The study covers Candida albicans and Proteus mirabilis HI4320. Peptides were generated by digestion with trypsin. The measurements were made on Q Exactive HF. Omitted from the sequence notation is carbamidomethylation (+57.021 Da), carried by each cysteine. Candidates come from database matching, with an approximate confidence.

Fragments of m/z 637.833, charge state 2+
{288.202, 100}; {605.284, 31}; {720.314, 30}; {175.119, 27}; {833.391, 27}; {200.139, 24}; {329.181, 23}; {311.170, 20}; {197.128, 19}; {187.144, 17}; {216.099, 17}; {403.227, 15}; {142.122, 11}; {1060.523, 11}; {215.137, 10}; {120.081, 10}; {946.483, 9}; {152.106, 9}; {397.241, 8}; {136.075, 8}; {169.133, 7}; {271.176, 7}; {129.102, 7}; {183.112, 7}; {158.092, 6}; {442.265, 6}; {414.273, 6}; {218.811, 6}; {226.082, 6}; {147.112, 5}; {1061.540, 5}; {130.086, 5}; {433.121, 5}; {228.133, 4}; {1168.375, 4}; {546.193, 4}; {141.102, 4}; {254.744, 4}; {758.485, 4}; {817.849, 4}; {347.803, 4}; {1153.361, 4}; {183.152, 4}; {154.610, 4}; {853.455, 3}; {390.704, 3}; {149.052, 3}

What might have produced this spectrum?
LTNLLDSDDIR (0.99)

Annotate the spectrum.
y1 (175.119), y2 (288.202), y3 (403.227), y5 (605.284), y6 (720.314), y7 (833.391), y8 (946.483), y9 (1060.523), b2 (215.137), b3 (329.181), b4 (442.265), y1-NH3 (158.092), y2-NH3 (271.176), b2-H2O (197.128), b3-H2O (311.170), a2 (187.144), int(NL-CO) (200.139), int(TN) (216.099), int(NL) (228.133), int(DSDD) (433.121)

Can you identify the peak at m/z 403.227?
Assignment for m/z 403.227: y3, i.e. the last 3 residues (DIR), charge 1+.